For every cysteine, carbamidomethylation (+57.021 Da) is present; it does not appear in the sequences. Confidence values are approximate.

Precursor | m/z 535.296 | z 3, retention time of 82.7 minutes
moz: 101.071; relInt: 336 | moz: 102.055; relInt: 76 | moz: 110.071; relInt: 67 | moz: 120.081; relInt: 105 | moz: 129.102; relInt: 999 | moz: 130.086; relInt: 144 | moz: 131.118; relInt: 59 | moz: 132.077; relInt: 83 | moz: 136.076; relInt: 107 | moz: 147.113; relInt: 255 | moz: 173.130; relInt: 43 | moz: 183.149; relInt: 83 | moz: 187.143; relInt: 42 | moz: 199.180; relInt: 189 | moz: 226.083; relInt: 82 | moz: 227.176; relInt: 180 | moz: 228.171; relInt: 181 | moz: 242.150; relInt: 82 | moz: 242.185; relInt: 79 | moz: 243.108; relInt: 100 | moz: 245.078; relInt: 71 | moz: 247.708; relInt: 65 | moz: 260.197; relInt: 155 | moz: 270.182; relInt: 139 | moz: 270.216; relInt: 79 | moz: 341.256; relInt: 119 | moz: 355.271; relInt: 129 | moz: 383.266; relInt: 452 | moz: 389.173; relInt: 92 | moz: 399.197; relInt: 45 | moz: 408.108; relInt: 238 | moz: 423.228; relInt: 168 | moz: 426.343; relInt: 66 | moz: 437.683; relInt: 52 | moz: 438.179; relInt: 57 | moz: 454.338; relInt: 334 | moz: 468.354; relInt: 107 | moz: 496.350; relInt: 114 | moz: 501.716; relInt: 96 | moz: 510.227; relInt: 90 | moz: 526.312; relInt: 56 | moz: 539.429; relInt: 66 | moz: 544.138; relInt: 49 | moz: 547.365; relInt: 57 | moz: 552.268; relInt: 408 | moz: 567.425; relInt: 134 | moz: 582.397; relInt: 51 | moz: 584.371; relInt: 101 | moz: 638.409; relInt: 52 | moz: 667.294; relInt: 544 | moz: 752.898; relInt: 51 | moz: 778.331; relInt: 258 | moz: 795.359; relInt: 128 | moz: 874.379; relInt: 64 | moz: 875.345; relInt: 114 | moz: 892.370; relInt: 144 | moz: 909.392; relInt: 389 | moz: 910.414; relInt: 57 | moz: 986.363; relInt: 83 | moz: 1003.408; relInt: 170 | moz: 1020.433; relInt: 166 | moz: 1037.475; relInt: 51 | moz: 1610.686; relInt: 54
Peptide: VKLLIQNQDEM(diox)LK (tentative); else VKILIQNQDEM(diox)IK (tentative)
I/L variants: identical fragment masses.
Precursor neutral mass: 1602.866 Da
Peak assignments (best match):
147.11: y1+
260.20: y2+
423.23: y3+
552.27: y4+
667.29: y5+
795.36: y6+
909.39: y7+
1037.48: y8+
752.90: y12++
228.17: b2+
341.26: b3+
454.34: b4+
567.43: b5+
129.10: y1-H2O+
130.09: y1-NH3+
242.19: y2-H2O+
778.33: y6-NH3+
389.17: y6-H2O++
892.37: y7-NH3+
1020.43: y8-NH3+
510.23: y8-H2O++
426.34: a4+
539.43: a5+
199.18: internal-LL-CO
227.18: internal-LL
242.15: internal-IQ
243.11: internal-QN
245.08: internal-DE
355.27: internal-KLL
408.11: internal-DEM(diox)
468.35: internal-KLLI
101.07: Q immonium
102.06: E immonium

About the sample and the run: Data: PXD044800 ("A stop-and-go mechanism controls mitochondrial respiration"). The sample originates from Saccharomyces cerevisiae. Recorded for this sample: material: mitochondria. The proteins underwent trypsin digestion. Tandem mass spectra were obtained on Orbitrap Exploris 480.